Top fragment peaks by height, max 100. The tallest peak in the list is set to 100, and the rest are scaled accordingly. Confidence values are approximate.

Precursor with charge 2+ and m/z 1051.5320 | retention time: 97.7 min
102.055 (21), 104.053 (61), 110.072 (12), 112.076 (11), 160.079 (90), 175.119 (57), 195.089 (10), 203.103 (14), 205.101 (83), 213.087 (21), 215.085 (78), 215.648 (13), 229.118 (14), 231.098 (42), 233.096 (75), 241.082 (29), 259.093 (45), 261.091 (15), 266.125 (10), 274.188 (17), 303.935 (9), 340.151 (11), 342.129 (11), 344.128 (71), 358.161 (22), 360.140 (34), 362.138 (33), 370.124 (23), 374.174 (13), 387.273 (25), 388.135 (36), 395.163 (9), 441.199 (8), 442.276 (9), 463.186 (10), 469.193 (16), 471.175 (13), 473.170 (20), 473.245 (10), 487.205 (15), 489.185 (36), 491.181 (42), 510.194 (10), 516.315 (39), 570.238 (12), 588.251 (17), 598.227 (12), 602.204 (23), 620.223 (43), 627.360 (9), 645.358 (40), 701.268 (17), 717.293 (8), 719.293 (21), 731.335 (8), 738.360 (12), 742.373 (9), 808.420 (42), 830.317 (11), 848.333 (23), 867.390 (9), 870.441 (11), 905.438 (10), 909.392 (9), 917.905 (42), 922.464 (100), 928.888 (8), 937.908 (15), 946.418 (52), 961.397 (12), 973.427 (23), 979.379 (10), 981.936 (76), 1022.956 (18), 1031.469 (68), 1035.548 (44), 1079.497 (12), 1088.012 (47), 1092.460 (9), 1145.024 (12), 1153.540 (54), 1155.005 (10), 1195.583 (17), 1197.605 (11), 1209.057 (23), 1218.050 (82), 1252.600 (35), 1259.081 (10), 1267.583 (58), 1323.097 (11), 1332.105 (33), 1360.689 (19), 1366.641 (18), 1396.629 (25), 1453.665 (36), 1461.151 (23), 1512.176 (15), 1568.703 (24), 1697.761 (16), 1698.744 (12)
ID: SSSGNPLVYLDVGADGQPLGR
Assignment confidence: 0.45
Other possibilities: none of these, 0.55
Precursor neutral mass: 2101.049 Da
Explained peaks: y1 (175.119); y4 (442.276); y6 (627.360); b8 (742.373); y9 (870.441); b9 (905.438); y12 (1197.605); b14 (1360.689)

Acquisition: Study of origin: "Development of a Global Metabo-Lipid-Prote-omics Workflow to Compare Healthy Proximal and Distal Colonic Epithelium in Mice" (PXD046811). Sample species: Mus musculus. Conditions of this sample: genotype: wild type; health: healthy. Protease used: trypsin. The instrument was Q Exactive HF-X, and the fragmentation method was HCD.